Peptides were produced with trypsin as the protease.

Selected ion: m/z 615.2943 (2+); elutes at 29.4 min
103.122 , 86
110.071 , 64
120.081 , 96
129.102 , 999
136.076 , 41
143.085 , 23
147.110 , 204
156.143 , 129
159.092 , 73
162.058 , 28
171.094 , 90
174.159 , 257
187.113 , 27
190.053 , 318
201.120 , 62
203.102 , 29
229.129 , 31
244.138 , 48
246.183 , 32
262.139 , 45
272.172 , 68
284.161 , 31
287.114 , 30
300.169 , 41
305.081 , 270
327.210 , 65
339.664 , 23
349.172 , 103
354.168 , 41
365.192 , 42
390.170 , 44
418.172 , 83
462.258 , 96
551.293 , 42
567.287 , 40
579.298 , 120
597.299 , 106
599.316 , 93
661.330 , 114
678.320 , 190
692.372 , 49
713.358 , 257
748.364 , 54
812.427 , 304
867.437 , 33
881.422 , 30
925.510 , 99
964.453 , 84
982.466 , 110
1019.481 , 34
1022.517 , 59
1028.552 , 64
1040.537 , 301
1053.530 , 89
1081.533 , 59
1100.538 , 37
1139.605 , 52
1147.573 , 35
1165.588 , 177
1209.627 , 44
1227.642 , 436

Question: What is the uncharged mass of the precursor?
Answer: The calculation (m/z − 1.00728) × 2 returns 1228.574 Da.

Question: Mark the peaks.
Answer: y1 147.110, y2 262.139, y3 349.172, y4 462.258, y5 599.316, y6 713.358, y7 812.427, y8 925.510, y9 1040.537, b1 190.053, b2 305.081, b7 881.422, y1-H2O 129.102, y9-H2O 1022.517, b3-CH4SO 354.168, b9-CH4SO 1019.481, a1 162.058, a3 390.170, internal-NHL 365.192, imm(H) 110.071

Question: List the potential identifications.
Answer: [Acetyl]-M[Oxidation]DLVNHLSDK (prob. 99%)

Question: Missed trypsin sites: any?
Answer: No missed cleavages.

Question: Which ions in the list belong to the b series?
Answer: b1, b2 and b7.

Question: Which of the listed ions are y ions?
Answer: y1, y2, y3, y4, y5, y6, y7, y8 and y9.

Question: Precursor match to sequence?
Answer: Expected m/z 615.2952; deviation -1.4 ppm.